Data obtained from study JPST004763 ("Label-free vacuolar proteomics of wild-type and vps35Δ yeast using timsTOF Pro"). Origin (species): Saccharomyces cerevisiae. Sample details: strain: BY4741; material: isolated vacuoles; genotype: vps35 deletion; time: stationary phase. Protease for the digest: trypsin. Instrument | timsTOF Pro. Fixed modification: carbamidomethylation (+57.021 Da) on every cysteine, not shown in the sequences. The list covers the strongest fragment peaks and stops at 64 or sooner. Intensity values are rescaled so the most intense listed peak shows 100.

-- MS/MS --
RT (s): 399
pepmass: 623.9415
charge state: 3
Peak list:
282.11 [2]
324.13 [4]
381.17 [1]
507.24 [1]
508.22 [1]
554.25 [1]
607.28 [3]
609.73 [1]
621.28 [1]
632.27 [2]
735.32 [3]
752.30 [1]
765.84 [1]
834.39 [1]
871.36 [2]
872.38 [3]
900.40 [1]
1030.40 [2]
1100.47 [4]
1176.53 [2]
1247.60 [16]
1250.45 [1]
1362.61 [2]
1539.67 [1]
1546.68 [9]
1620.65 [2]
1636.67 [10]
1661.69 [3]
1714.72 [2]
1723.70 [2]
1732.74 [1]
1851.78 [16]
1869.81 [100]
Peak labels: 507.24 -> y(5), 621.28 -> y(6) +N, 735.32 -> y(7) +N, 872.38 -> y(8) +H, 1100.47 -> y(11) +GGN, 632.27 -> y(12)^2+ +Y, 1362.61 -> y(13) +V, 1546.68 -> y(15) +PS, 1732.74 -> y(17) +AD, 324.13 -> b(3) +HAD, 508.22 -> b(5) +PS, 607.28 -> b(6) +V, 1636.67 -> b(16), 1723.70 -> b(17) +S, 1869.81 -> p
Leading candidate: HADPSVYGGNHNNTGDSK
Est. probability: 99%
Calculated mass: 1868.8038 Da
Intensity explained: 72%
Cleavages seen: 11 of 17
From protein: Stationary phase protein 4 (SPG4, Q04438)
Location: 16-33
Observed mass: 1868.803 Da